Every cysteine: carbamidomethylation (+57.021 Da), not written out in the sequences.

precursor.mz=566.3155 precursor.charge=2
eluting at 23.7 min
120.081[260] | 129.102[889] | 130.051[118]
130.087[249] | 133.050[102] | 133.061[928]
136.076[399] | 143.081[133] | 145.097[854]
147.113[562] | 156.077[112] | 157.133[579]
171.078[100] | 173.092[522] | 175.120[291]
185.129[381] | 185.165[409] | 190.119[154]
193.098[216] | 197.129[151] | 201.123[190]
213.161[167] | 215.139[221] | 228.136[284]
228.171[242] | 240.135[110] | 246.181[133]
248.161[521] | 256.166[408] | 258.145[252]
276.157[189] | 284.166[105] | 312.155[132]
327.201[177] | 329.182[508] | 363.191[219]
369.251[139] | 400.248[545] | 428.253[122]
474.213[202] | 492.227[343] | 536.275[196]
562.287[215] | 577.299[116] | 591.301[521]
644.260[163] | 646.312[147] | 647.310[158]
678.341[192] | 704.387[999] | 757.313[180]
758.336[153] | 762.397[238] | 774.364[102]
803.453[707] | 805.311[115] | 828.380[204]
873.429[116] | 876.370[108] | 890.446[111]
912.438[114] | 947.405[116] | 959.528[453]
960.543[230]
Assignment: TAK[+27.9949]VLVEDTK (90%)
Molecular formula: C49H86N12O18
Precursor error: -1.6 ppm
Cleavages seen: 8 of 9
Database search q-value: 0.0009
Taxon: Homo sapiens
Observed mass: 1130.616 Da
Order not shown by the fragments: T1-A2
Peak labels: y1+ = 147.113, y2+ = 248.161, y3+ = 363.191, y4+ = 492.227, y5+ = 591.301, y6+ = 704.387, y7+ = 803.453, y8+ = 959.528, b2+ = 173.092, b3+ = 329.182, b4+ = 428.253, y1-H2O+ = 129.102, y1-NH3+ = 130.087, y4-H2O+ = 474.213, b3-NH3+ = 312.155, a2+ = 145.097, internal AK[+27.9949]V = 327.201, internal K[+27.9949]VL = 369.251

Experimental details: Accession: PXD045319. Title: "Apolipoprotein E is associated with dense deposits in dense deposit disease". Species: Homo sapiens. Sample conditions: material: laser-microdissected glomeruli (FFPE kidney biopsy). The peptides result from digestion with trypsin.